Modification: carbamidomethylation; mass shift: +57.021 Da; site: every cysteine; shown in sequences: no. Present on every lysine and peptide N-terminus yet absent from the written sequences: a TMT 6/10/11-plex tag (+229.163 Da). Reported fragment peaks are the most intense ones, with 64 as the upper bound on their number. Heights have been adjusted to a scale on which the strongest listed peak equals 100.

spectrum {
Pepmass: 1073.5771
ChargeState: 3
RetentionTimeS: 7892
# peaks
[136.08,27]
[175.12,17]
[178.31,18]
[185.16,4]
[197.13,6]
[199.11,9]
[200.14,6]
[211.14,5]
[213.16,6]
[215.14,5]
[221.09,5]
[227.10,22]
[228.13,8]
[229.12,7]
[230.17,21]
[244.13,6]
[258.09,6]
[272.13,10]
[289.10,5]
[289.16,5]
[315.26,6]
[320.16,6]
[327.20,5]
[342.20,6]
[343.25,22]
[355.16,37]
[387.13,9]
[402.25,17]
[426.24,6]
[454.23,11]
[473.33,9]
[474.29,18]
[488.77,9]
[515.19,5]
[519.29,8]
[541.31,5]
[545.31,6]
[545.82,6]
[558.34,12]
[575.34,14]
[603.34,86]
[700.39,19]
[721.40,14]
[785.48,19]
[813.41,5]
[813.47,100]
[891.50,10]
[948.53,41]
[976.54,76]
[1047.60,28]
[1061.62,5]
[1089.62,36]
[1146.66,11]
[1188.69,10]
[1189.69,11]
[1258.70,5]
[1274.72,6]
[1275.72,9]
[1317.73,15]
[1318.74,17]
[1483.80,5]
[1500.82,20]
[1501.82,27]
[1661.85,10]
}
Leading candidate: LMEPIYLVEIQCPEQVVGGIYGVLNR, 99%
Calculated mass: 3217.7082 Da | Precursor mass error: +0.4 ppm | Species: Mus musculus | Measured neutral mass: 3217.709 Da | Order taken from the database: I10-C12, P13-E14, G19-I20, G22-V23
Matched peaks:
136.08: immonium Y
175.12: y1
185.16: internal-LV-CO
199.11: internal-EP-CO
200.14: internal-QV-CO
211.14: internal-PI
213.16: internal-LV
221.09: internal-YG
227.10: internal-EP
228.13: internal-QV
229.12: internal-VE
230.17: whole tag
258.09: internal-CP
272.13: y2-NH3
289.10: internal-QC
289.16: y2
315.26: a1
320.16: internal-YGV
327.20: internal-QVV
342.20: internal-LVE
343.25: b1
355.16: internal-PEQ
387.13: internal-CPE
402.25: y3
454.23: internal-PEQV
474.29: b2
515.19: internal-QCPE
541.31: y5-NH3
558.34: y5
575.34: a3
603.34: b3
700.39: b4
721.40: y6
785.48: a5
813.47: b5
891.50: y8
948.53: y9
976.54: b6
1047.60: y10
1061.62: a7
1089.62: b7
1146.66: y11
1188.69: b8
1189.69: b8 13C
1274.72: y12
1317.73: b9
1318.74: b9 13C
1483.80: y14-NH3
1500.82: y14
1501.82: y14 13C

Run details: The sample was taken from Mus musculus. Sample details: material: jejunal tissue. Digestion: trypsin. Tandem mass spectra were obtained on Orbitrap Fusion Lumos by means of HCD fragmentation.